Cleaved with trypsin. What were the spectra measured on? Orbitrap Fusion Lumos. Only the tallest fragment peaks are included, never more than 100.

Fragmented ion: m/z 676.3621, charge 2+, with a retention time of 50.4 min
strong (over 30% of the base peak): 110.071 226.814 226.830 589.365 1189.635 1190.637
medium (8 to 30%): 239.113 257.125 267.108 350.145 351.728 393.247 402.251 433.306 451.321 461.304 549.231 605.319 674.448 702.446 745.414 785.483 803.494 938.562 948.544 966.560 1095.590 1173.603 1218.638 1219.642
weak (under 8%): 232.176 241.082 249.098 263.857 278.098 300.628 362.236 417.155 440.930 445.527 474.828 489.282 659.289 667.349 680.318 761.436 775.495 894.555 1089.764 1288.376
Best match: [TMTpro]-GVQLTYEHT
Probability: 99%
Modified residues: a TMTpro tag on the N-terminus
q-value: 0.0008
Neutral mass: 1350.710 Da
Cleavage: one end was not made by the enzyme
Order taken from the database: H8-T9
Ions assigned: 257.125 -> y2; 549.231 -> y4; 362.236 -> b1; 461.304 -> b2; 589.365 -> b3; 702.446 -> b4; 803.494 -> b5; 966.560 -> b6; 239.113 -> y2-H2O; 785.483 -> b5-H2O; 948.544 -> b6-H2O; 433.306 -> a2; 674.448 -> a4; 775.495 -> a5; 938.562 -> a6; 110.071 -> immonium H